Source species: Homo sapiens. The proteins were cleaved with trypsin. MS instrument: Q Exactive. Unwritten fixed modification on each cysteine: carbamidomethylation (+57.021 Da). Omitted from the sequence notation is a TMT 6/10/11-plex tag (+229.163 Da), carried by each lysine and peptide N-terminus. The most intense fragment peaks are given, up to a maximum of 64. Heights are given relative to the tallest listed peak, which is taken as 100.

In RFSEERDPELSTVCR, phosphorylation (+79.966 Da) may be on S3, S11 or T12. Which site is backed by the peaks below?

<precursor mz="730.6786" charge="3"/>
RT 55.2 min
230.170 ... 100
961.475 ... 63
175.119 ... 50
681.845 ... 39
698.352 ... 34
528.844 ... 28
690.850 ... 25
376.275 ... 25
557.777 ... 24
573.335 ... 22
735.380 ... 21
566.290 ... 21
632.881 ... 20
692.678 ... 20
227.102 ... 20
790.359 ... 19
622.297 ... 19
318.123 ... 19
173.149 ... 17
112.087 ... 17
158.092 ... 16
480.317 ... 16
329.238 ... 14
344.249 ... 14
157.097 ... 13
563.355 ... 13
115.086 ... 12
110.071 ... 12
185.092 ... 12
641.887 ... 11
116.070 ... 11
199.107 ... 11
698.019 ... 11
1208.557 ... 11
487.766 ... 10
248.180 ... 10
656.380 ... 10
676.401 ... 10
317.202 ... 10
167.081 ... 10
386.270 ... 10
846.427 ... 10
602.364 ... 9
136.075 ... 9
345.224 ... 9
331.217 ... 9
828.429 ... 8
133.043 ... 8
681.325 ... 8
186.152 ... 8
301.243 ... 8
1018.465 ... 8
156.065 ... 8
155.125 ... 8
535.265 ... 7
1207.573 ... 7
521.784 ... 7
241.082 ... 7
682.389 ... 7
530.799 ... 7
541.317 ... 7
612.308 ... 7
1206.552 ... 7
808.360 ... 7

Agreement with y5+ at 622.297, y6+ at 735.380 and y8+ at 961.475 is found for S3 but not for S11. Looking at y5+ at 622.297, y6+ at 735.380 and y8+ at 961.475, the match is with S3, not with T12. The residue carrying it is S3: RFS[+79.9663]EERDPELSTVCR.

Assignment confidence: very strong, 99%
What each peak is:
* 112.087 = immonium R-NH3
* 133.043 = immonium C(cam)
* 158.092 = y1-NH3+
* 175.119 = y1+
* 230.170 = tag ion
* 318.123 = y2-NH3+
* 386.270 = b1+
* 535.265 = y4+
* 566.290 = b7-H3PO4++
* 602.364 = b3-H3PO4+
* 622.297 = y5+
* 681.325 = y11++
* 698.019 = parent-H3PO4+++
* 735.380 = y6+
* 961.475 = y8+